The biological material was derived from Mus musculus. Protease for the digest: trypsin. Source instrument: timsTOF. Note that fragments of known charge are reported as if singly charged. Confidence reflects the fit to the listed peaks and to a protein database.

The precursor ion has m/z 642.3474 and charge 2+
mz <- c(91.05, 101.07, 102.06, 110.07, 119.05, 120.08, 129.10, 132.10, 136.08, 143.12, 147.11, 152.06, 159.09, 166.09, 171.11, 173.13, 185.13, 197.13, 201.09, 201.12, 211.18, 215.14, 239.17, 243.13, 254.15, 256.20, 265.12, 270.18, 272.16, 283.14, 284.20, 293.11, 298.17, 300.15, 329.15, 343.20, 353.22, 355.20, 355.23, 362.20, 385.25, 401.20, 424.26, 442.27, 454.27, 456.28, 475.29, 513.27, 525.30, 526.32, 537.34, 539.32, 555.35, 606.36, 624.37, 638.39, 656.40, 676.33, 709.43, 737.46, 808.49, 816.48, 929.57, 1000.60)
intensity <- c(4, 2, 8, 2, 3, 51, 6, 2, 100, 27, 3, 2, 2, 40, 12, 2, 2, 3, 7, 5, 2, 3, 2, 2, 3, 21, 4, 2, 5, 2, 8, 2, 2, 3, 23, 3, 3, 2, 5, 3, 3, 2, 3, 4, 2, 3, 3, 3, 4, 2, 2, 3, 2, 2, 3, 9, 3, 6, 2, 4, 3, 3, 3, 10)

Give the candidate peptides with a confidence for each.
#1 VALTGLTVAEYF (prob. 99%)

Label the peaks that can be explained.
102.06: immonium E | 120.08: immonium F | 136.08: immonium Y | 143.12: a2 | 166.09: y1 | 171.11: b2 | 173.13: internal TV-CO | 185.13: internal AL | 197.13: internal LT-H2O | 201.09: internal AE | 201.12: internal TV | 215.14: internal LT | 254.15: internal LTG-H2O | 256.20: a3 | 265.12: internal EY-CO | 272.16: internal LTG | 284.20: b3 | 293.11: internal EY | 300.15: internal VAE | 329.15: y2 | 343.20: internal ALTG | 385.25: b4 | 401.20: internal TVAE | 424.26: b5-H2O | 442.27: b5 | 537.34: b6-H2O | 555.35: b6 | 638.39: b7-H2O | 656.40: b7 | 737.46: b8-H2O | 808.49: b9-H2O

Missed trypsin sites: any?
Count: 0.

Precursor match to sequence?
The error is -0.5 ppm, given a calculated m/z of 642.3477.